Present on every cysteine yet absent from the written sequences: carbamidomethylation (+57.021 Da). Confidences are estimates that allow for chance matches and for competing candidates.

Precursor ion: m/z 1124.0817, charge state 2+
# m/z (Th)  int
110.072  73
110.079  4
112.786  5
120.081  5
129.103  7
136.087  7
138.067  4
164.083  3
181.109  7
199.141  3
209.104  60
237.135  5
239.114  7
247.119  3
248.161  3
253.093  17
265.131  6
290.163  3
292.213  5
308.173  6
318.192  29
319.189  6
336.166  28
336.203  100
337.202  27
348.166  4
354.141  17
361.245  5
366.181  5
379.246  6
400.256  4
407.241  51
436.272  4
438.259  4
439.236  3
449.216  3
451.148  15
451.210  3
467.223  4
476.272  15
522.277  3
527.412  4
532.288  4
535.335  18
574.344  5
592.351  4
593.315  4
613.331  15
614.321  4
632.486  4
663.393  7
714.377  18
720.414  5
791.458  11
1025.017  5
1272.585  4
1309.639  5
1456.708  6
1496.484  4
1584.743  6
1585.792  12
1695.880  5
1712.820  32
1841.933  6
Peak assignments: 248.161 -> y2; 361.245 -> y3; 476.272 -> y4; 613.331 -> y5; 714.377 -> y6; 1309.639 -> y11; 1456.708 -> y12; 1584.743 -> y14; 1712.820 -> y16; 1025.017 -> y19++; 199.141 -> b2; 336.203 -> b3; 407.241 -> b4; 535.335 -> b5; 592.351 -> b6; 663.393 -> b7; 720.414 -> b8; 791.458 -> b9; 129.103 -> y1-H2O; 318.192 -> b3-H2O; 574.344 -> b6-H2O; 379.246 -> a4; 181.109 -> int HA-CO; 209.104 -> int HA; 237.135 -> int VH; 239.114 -> int TH; 253.093 -> int HD; 308.173 -> int VHA; 354.141 -> int THD; 467.223 -> int EVTH; 110.072 -> immonium H; 120.081 -> immonium F
Peptide: VVHAKGAGAFGYFEVTHDITK [0.99]
Formula: C104H155N27O29
Cleavages seen: 14 of 20
Source protein: Catalase (CAT, P04040)
Residues: 73-93
Organism: Homo sapiens
Order not fixed by the main ion series: G11-V15, T20-K21

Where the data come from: Sampled organism(s): Homo sapiens. Enzyme used for proteolysis: trypsin. The method of fragmentation was HCD.